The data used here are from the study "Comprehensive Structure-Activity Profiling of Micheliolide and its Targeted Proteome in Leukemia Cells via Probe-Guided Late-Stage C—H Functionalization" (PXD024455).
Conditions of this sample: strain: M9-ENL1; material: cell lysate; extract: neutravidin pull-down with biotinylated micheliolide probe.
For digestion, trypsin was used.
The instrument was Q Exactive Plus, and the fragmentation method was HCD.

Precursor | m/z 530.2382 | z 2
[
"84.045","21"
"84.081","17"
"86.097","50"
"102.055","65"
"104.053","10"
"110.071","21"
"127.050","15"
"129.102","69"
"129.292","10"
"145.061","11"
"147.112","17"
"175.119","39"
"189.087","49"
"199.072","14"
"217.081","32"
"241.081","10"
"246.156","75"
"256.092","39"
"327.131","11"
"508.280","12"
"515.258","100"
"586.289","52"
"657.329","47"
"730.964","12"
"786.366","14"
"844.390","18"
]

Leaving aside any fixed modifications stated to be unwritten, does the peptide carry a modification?
No, none.

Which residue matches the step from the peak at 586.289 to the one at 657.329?
The difference is 71.040, which corresponds to alanine (A), residue mass 71.037.

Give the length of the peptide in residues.
Residues: 11.

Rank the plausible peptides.
GSEEAAPGDAR [99%]

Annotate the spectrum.
175.119 -> y1 | 246.156 -> y2 | 515.258 -> y5 | 586.289 -> y6 | 657.329 -> y7 | 786.366 -> y8 | 145.061 -> b2 | 127.050 -> b2-H2O | 256.092 -> b3-H2O | 189.087 -> int. SE-CO | 199.072 -> int. SE-H2O | 217.081 -> int. SE | 84.045 -> immonium E-H2O | 102.055 -> immonium E